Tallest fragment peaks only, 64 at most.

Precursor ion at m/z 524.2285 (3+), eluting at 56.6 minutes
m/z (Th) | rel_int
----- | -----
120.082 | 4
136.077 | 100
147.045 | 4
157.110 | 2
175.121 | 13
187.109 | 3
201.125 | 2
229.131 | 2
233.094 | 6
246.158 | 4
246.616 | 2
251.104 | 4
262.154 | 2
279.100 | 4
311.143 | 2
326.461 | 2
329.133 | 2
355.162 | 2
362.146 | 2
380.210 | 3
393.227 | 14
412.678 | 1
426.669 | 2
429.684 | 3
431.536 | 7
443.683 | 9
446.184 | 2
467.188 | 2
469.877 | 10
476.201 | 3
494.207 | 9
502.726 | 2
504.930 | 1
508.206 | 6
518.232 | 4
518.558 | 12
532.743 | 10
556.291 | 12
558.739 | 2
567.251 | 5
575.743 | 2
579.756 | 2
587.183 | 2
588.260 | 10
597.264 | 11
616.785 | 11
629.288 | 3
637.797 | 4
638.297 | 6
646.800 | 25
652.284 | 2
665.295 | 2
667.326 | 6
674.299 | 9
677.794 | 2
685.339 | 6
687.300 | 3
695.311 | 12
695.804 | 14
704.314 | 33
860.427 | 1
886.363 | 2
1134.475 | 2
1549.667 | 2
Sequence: YDVEIVEEYFAR, carrying a calcium ion in place of two protons (+37.947 Da) at an undetermined site
Posterior probability: 90%
Lower-ranked matches: none in contention
Neutral mass: 1569.664 Da
Interpreted peaks: imm. F at 120.082, imm. Y at 136.077, y1-H2O at 157.110, y1 at 175.121, y2-NH3 at 229.131, y2 at 246.158, a2 at 251.104, b2 at 279.100, int. YF at 311.143, y3 at 393.227, y6++ at 426.669, y10+++ at 431.536, y11+++ at 469.877, y7++ at 476.201, parent-H2O+++ at 518.232, parent-NH3+++ at 518.558, y8++ at 532.743, y4 at 556.291, y9-H2O++ at 588.260, y9++ at 597.264, y10-H2O++ at 637.797, y10-H2O++ isotope at 638.297, y10++ at 646.800, y5-H2O at 667.326, y5 at 685.339, y11-H2O++ at 695.311, y11-NH3++ at 695.804, y11++ at 704.314, b7 at 886.363

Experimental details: Protease for the digest: trypsin. MS instrument: Orbitrap Exploris 480 | fragmentation: HCD.